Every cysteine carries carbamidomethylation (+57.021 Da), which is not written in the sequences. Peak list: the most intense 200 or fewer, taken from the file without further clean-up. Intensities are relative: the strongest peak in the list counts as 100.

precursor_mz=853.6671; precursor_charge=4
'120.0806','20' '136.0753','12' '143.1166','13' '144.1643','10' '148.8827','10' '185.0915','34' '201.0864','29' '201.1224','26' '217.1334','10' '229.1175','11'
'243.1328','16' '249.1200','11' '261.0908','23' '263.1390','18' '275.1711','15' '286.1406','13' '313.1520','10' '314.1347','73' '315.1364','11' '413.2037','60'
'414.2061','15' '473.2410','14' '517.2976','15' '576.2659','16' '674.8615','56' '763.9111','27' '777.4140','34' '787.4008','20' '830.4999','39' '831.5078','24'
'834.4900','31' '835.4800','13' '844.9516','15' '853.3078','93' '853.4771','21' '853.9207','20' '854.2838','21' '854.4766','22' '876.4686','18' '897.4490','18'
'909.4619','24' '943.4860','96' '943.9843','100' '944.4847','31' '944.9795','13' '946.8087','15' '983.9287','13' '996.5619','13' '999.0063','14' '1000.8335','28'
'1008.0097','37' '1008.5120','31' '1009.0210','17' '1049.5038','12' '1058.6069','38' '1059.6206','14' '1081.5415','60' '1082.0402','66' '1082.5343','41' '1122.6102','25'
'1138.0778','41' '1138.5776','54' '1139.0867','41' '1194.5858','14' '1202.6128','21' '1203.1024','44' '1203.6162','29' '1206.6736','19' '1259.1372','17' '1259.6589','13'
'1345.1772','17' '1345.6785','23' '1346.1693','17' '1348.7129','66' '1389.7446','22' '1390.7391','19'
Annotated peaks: y(7) = 834.4900 | y(12) = 1389.7446 | y(13)++ +H = 763.9111 | y(16)++ +PFD = 943.4860 | y(17)++ +E = 1008.0097 | y(18)++ +F = 1081.5415 | y(19)++ +L = 1138.0778 | y(20)++ +E = 1202.6128 | y(21)++ +L = 1259.1372 | y(23)++ +GD = 1345.1772 | b(2) +[Acetyl]-AA = 185.0915 | b(3) +E = 314.1347 | b(4) +V = 413.2037 | b(5) +Y = 576.2659 | y(17)-H2O++ = 999.0063 | a(3) = 286.1406 | internal-AE = 201.0864 | internal-SI = 201.1224 | internal-EV = 229.1175 | internal-LE = 243.1328 | internal-VY = 263.1390 | F immonium = 120.0806 | Y immonium = 136.0753 | b(3) 13C = 315.1364 | b(4) 13C = 414.2061 | y(16)++ 13C = 943.9843 | y(16)++ 13C2 = 944.4847 | y(16)++ 13C3 = 944.9795 | y(17)++ 13C = 1008.5120 | y(17)++ 13C2 = 1009.0210 | y(18)++ 13C = 1082.0402 | y(18)++ 13C2 = 1082.5343 | y(19)++ 13C = 1138.5776 | y(19)++ 13C2 = 1139.0867 | y(23)++ 13C = 1345.6785 | y(23)++ 13C2 = 1346.1693 | y(12) 13C = 1390.7391
Suggested sequence: [Acetyl]-AAEVYFGDLELFEPFDHPEESIPKPVHTR
Confidence: 99%
Calculated mass: 3410.6459 Da | Error: -1.9 ppm | Bonds covered: 14 of 28 | Source protein: Zinc finger CCHC domain-containing protein 8 (ZCCHC8, Q6NZY4) | Position in protein: 2-30 | Species: Homo sapiens

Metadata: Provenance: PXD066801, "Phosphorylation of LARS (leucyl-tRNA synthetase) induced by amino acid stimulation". Organism: Homo sapiens. Recorded for this sample: strain: HEK293T; material: cells; genotype: overexpression of FLAG-tagged LARS; extract: anti-FLAG affinity purification, in-gel digest of LARS band. Enzymatic digestion was performed using trypsin. The experiment used Orbitrap Eclipse as its mass spectrometer.